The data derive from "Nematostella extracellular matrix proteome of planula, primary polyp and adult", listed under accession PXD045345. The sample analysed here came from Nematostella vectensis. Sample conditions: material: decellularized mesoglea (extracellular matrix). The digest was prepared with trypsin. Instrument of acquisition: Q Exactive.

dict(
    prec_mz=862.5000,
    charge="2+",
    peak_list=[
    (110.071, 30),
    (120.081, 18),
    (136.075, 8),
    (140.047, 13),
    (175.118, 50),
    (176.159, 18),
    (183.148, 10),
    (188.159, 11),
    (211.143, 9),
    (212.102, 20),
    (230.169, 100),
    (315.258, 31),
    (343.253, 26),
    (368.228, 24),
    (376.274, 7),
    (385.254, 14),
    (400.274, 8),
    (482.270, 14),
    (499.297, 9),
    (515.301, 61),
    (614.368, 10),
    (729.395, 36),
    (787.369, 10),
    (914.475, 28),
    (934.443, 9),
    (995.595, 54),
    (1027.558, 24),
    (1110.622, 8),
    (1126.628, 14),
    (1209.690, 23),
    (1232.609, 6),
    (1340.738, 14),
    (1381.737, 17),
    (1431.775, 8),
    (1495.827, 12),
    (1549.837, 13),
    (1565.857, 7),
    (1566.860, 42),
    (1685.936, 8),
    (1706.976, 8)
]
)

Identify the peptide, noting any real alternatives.
(tmt)-IGDVDGQLVVNPLR
Probability: 0.99

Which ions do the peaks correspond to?
y1 = 175.118; y3 = 385.254; y4 = 499.297; y9 = 995.595; y10 = 1110.622; y11 = 1209.690; y13 = 1381.737; b1 = 343.253; b2 = 400.274; b3 = 515.301; b4 = 614.368; b5 = 729.395; b7 = 914.475; b8 = 1027.558; b9 = 1126.628; y3-NH3 = 368.228; y4-NH3 = 482.270; a1 = 315.258; int PL-CO = 183.148; int PL = 211.143; int NP = 212.102; tag ion = 230.169

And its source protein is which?
polyribonucleotide nucleotidyltransferase (NEMVEDRAFT_v1g30443, A7RP27), residues 141 to 154.

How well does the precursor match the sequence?
We calculate m/z 862.4988, so the error is +1.3 ppm.

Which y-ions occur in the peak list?
y1, y3, y4, y9, y10, y11 and y13.

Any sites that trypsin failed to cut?
Missed cleavages: none.